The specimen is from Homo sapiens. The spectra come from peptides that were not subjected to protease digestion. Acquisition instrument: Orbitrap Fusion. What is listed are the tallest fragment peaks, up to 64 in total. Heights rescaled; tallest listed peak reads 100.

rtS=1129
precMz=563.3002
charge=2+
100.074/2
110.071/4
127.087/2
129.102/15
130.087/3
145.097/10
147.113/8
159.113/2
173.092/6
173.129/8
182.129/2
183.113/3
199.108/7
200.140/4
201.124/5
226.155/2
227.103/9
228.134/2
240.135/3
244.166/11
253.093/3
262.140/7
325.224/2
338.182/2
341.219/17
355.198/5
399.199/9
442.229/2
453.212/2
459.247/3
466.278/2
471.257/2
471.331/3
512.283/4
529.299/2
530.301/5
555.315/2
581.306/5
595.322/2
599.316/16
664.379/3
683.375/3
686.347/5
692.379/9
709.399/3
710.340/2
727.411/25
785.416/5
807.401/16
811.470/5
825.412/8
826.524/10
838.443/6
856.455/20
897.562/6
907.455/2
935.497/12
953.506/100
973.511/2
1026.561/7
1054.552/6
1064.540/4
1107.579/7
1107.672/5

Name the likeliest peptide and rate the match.
ATPEKSLHDK
Match confidence: 99%

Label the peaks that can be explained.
[(110.071, "imm(H)"), (129.102, "y1-H2O"), (130.087, "y1-NH3"), (145.097, "a2"), (147.113, "y1"), (173.092, "b2"), (173.129, "int. SL-CO"), (183.113, "int. SL-H2O"), (199.108, "int. TP"), (201.124, "int. SL"), (227.103, "int. PE"), (253.093, "int. HD"), (262.140, "y2"), (338.182, "int. SLH"), (355.198, "b7-H2O²⁺"), (399.199, "y3"), (442.229, "int. PEKS"), (453.212, "int. SLHD"), (466.278, "int. KSLH"), (512.283, "y4"), (555.315, "int. PEKSL"), (581.306, "y5-H2O"), (599.316, "y5"), (838.443, "y7-H2O"), (856.455, "y7"), (935.497, "y8-H2O"), (953.506, "y8"), (1054.552, "y9")]

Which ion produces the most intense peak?
The identity of the m/z 953.506 peak is y8: the last 8 residues (PEKSLHDK), charge 1+.

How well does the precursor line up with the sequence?
The theoretical value, m/z 563.2986, yields a relative error of +2.9 ppm.

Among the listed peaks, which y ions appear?
y1, y2, y3, y4, y5, y7, y8 and y9.